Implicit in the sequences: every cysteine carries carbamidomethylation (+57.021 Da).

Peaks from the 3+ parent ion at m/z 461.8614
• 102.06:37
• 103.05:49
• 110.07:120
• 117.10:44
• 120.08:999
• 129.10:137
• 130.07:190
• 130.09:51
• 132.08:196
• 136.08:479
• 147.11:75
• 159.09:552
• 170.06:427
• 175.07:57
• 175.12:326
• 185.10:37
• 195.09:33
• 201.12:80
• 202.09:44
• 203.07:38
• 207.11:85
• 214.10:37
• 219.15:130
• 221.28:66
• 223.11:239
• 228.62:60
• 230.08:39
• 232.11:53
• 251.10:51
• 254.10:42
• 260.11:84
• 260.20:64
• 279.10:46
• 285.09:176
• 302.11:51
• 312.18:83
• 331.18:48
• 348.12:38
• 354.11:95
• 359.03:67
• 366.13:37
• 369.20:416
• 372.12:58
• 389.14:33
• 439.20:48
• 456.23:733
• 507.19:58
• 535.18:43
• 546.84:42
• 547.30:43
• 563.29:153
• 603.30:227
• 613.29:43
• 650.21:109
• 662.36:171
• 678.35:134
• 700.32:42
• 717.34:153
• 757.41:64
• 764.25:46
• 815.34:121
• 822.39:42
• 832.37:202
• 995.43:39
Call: WDSYDNFSGHR, probability 99%
Elemental formula: C61H78N18O20
Calculated monoisotopic mass: 1382.5640 Da
Mass error: -1.2 ppm
Share of listed intensity explained: 62%
Backbone bonds with an ion: 9 of 10
Source protein: Tensin-1 (TNS1, Q9HBL0)
Position in protein: 461-471
Species: Homo sapiens
Precursor neutral mass: 1382.562 Da
Residues the ladder does not order: W1-D2
Assignments:
175.12  y1
312.18  y2
369.20  y3
185.10  y3^2
456.23  y4
228.62  y4^2
603.30  y5
717.34  y6
832.37  y7
995.43  y8
302.11  b2
389.14  b3
439.20  y4-NH3
700.32  y6-NH3
815.34  y7-NH3
764.25  b6-NH3
175.07  internal DS-CO
195.09  internal GH
203.07  internal DS
223.11  internal SY-CO
230.08  internal DN
251.10  internal SY
279.10  internal YD
348.12  internal DSY-H2O
366.13  internal DSY
110.07  imm H
120.08  imm F
136.08  imm Y
159.09  imm W

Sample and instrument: The biological source of the sample is Homo sapiens. Sample details: material: kidney tissue; method: LC-MS/MS, Q Exactive HF. Proteins were cut into peptides with trypsin. Fragmentation method: HCD.